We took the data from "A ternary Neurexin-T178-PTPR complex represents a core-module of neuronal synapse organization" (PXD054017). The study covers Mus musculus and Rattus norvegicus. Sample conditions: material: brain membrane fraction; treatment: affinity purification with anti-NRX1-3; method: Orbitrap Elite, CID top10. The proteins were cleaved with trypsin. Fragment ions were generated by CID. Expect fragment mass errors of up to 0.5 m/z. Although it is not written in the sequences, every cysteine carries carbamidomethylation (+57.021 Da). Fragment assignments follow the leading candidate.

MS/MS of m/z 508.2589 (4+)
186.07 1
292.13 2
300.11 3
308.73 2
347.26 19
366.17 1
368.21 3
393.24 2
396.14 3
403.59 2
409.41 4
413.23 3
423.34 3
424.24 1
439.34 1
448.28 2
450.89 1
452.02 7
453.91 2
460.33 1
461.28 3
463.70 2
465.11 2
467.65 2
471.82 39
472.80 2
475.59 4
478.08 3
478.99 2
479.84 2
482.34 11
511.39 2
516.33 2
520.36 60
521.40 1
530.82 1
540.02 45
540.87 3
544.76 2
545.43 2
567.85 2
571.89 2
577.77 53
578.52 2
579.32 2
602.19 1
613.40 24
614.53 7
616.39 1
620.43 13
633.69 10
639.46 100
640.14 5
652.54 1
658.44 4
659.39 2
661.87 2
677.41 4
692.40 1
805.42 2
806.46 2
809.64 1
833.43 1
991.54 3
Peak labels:
m/z 423.34: y(7)^2
m/z 471.82: y(8)^2 +P
m/z 520.36: y(9)^2 +P
m/z 347.26: y(9)^3
m/z 613.40: y(10)^2 +W
m/z 540.02: y(13)^3 +TYK
m/z 577.77: y(14)^3 +I
m/z 620.43: y(15)^3 +Q
m/z 639.46: y(16)^3 +G
m/z 300.11: b(4)
m/z 413.23: b(5) +I
m/z 805.42: b(8) +TYK
m/z 991.54: b(9) +W
m/z 544.76: b(10)^2 +P
m/z 396.14: b(5)-17
m/z 633.69: y(16)-18^3 or y(16)-17^3
Likeliest peptide: GGGQITYKWPPNDRPSTR
Conf.: 99%
Modifications: none | Monoisotopic mass: 2029.0130 Da | Error: -3.2 ppm | Explained intensity: 76% | Cleavages seen: 8 of 17 | Residues whose order the peaks leave open: T6-K8, N12-R18